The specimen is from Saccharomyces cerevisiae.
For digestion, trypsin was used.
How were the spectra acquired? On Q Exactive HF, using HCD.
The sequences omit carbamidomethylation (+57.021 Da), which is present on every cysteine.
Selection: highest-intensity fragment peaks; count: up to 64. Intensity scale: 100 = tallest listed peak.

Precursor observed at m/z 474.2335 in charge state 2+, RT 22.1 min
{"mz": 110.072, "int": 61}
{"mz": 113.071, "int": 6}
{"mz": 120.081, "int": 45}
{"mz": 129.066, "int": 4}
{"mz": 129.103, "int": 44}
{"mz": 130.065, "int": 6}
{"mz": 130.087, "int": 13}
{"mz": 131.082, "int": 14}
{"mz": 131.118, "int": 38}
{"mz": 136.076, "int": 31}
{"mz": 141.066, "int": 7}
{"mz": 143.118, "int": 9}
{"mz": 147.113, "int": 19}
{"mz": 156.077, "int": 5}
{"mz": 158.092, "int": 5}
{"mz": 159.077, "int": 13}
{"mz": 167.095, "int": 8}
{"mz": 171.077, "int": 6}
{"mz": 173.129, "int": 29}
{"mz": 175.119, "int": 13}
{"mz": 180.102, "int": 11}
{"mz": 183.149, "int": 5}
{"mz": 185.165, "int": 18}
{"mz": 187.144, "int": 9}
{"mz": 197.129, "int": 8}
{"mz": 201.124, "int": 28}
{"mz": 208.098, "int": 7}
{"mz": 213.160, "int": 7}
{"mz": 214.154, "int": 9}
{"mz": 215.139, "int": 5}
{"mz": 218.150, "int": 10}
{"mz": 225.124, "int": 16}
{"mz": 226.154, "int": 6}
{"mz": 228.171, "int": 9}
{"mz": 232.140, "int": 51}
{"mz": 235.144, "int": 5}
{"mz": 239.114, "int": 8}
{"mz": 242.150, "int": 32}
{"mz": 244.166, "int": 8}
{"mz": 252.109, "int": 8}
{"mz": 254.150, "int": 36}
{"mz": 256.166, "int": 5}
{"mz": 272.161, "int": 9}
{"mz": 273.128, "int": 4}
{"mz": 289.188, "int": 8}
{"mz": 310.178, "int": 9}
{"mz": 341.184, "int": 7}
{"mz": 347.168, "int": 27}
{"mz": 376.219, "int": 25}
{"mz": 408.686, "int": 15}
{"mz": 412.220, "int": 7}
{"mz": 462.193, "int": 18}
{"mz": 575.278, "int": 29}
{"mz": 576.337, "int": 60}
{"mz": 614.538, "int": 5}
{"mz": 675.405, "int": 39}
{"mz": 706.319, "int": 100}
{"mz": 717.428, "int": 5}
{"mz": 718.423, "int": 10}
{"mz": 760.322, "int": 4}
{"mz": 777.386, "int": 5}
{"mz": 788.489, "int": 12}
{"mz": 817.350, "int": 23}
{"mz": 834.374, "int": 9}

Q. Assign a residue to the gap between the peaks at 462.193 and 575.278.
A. The gap amounts to 113.085; the matching residue is leucine or isoleucine (L/I) at residue mass 113.084.

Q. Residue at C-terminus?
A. Arginine, written R.

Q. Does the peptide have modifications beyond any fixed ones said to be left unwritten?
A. The answer is no.

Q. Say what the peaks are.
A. 158.09: y1-NH3, 175.12: y1, 214.15: a2, 225.12: b2-NH3, 232.14: y2, 242.15: b2, 347.17: y3, 408.69: y7-H2O^2, 462.19: y4, 575.28: y5, 706.32: y6, 817.35: y7-NH3, 834.37: y7

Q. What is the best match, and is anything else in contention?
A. LQMLDDGR
Posterior probability: 0.99
Also possible: none in contention

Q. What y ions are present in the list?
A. y1, y2, y3, y4, y5, y6 and y7.

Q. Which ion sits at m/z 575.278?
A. The ion y5 gives the peak at m/z 575.278; it corresponds to the last 5 residues (LDDGR), charge 1+.

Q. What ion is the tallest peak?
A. At m/z 706.319: y6, corresponding to the last 6 residues (MLDDGR), charge 1+.

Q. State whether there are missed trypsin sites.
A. No.